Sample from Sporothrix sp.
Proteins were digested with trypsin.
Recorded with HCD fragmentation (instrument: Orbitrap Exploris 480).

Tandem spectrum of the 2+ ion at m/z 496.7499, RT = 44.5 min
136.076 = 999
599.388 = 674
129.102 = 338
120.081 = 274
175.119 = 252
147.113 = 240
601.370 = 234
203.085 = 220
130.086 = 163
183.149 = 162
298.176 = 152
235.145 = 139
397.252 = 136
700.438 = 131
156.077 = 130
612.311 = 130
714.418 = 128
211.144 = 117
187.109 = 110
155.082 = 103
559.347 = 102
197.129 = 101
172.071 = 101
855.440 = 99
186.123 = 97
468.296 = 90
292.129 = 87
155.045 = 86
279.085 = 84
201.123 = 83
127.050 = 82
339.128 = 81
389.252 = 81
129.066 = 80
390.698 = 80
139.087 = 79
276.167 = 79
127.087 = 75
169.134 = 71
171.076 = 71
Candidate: M[Oxidation]MDPLITR - 50% or MM[Oxidation]DPLITR - 45%
The doubt is over which residue is modified.
Measured neutral mass: 991.485 Da
Marked peaks, assuming the first:
175.119,y1
276.167,y2
389.252,y3
599.388,y5
714.418,y6
279.085,b2